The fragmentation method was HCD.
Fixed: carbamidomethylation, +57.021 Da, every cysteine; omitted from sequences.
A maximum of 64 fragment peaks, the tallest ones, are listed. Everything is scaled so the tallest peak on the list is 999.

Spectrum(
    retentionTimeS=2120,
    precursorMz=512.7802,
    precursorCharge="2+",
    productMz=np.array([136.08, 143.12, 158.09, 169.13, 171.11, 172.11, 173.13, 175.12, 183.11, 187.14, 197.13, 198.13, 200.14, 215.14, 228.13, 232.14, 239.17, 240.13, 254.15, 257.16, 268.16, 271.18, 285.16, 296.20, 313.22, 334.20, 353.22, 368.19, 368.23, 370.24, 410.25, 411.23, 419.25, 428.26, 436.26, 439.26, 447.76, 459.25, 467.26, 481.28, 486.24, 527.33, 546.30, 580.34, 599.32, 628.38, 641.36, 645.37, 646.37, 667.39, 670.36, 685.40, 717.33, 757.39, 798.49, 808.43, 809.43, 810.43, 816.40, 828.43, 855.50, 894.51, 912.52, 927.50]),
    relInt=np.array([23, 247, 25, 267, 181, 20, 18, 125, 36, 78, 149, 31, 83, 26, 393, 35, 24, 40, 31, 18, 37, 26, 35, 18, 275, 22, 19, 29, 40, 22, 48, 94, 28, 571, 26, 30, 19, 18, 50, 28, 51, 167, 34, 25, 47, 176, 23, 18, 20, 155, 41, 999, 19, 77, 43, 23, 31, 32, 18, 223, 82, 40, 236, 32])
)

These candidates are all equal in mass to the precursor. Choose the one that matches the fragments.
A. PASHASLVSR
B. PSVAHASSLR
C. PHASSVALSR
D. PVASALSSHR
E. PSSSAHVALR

Answer: D (PVASALSSHR).

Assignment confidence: 99%
Explained peaks:
| m/z | ion |
|---|---|
| 175.12 | y1 |
| 486.24 | y4 |
| 599.32 | y5 |
| 670.36 | y6 |
| 757.39 | y7 |
| 828.43 | y8 |
| 927.50 | y9 |
| 197.13 | b2 |
| 268.16 | b3 |
| 158.09 | y1-NH3 |
| 169.13 | a2 |